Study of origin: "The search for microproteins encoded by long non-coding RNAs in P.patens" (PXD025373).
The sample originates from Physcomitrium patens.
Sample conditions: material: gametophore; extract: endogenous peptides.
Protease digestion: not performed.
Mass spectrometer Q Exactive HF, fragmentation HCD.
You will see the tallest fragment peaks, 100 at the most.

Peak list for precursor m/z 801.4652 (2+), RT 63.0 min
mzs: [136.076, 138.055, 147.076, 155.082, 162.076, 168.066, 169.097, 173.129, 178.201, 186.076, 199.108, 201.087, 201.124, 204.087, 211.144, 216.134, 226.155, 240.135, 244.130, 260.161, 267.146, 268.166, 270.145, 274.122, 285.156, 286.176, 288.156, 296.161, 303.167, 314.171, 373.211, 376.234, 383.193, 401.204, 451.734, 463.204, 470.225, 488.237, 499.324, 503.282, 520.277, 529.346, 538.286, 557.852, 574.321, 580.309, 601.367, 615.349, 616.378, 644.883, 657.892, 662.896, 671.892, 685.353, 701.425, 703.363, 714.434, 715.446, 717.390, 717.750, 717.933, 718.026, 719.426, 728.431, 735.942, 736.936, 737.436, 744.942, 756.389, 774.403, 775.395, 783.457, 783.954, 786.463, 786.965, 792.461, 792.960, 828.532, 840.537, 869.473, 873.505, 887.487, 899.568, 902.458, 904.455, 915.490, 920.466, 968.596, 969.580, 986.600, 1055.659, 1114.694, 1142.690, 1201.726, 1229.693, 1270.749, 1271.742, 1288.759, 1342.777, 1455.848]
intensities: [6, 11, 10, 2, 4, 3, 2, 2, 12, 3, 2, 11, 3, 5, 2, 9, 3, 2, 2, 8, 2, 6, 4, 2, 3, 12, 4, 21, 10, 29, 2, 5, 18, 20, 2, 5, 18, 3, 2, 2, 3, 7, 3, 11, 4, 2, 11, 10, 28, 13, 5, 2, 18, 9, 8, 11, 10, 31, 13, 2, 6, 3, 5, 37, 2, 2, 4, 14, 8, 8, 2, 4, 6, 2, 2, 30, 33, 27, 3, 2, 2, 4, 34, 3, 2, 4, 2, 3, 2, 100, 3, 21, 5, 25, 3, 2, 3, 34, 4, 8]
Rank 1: [Acetyl]-ASLSSKSALVSRLLQ
Probability: 0.99
Lower-ranked matches: none close
Mods: acetylation on the N-terminus
Calculated mass: 1600.9148 Da
Precursor error: +0.6 ppm
Bond coverage: 14 of 14
Precursor neutral mass: 1600.916 Da
Peak annotations:
ion	m/z
y9	986.600
b14^2	728.431
y12	1288.759
y8	899.568
precursor-NH3^2	792.960
y6	715.446
precursor-H2O^2	792.461
b3	314.171
y5	616.378
y7	828.532
y11	1201.726
b3-H2O	296.161
y10	1114.694
b4	401.204
b13^2	671.892
b5-H2O	470.225
b4-H2O	383.193
y14^2	744.942
y12^2	644.883
a3	286.176
b7	703.363
y10^2	557.852
b2	201.087
y11^2	601.367
y1	147.076
internal SSK	303.167
b12^2	615.349
internal SK	216.134
b7-H2O	685.353
y13^2	701.425
y2	260.161
b14	1455.848
b8-H2O	756.389
b8	774.403
y4	529.346
b14-H2O^2	719.426
b13	1342.777
internal SLS-H2O	270.145
internal SLS	288.156
b9	887.487
internal SL	201.124
y9-H2O	968.596
internal SSK-H2O	285.156
b5	488.237
b12	1229.693
y12-NH3	1271.742
internal SL-CO	173.129
y9-NH3	969.580
y14-H2O^2	735.942
b9-H2O	869.473
y12-H2O	1270.749
a4	373.211